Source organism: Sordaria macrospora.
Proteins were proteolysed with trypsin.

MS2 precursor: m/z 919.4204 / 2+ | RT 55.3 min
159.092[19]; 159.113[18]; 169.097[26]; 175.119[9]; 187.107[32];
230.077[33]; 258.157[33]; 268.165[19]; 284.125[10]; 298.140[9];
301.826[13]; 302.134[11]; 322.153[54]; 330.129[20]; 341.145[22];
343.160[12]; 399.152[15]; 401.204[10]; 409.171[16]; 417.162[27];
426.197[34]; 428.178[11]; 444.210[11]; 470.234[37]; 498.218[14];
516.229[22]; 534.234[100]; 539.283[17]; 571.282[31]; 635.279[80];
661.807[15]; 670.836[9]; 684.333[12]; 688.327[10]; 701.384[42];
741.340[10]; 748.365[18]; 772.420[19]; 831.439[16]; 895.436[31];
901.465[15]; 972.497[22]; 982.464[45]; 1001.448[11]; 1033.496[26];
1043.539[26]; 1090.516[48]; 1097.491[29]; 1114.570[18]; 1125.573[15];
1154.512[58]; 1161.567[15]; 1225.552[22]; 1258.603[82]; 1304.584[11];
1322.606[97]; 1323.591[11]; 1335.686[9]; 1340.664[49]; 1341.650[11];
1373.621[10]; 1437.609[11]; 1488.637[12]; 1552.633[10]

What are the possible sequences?
VSVDDPAGN(deam)SFITPDM(ox)R (prob. 99%)

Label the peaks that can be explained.
159.113 a2, 169.097 b2-H2O, 175.119 y1, 187.107 b2, 258.157 y2-CH4SO, 268.165 b3-H2O, 284.125 internal-DPA, 302.134 internal-SVD, 322.153 y2, 330.129 internal-VDD, 341.145 internal-DPAG, 399.152 internal-DDPA, 401.204 b4, 417.162 internal-SVDD, 428.178 internal-PAGN(deam)S, 470.234 y4-CH4SO, 498.218 b5-H2O, 516.229 b5, 534.234 y4, 571.282 y5-CH4SO, 635.279 y5, 661.807 y12^2+, 741.340 b8, 748.365 y6, 831.439 y7-CH4SO, 895.436 y7, 982.464 y8, 1033.496 y9-CH4SO, 1090.516 y10-CH4SO, 1097.491 y9, 1154.512 y10, 1225.552 y11, 1258.603 y12-CH4SO, 1322.606 y12

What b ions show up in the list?
b2, b4, b5 and b8.

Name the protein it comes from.
Zinc finger ZPR1-type domain-containing protein (SMACR_06257, A0A8S8ZHM8), residues 262 to 278.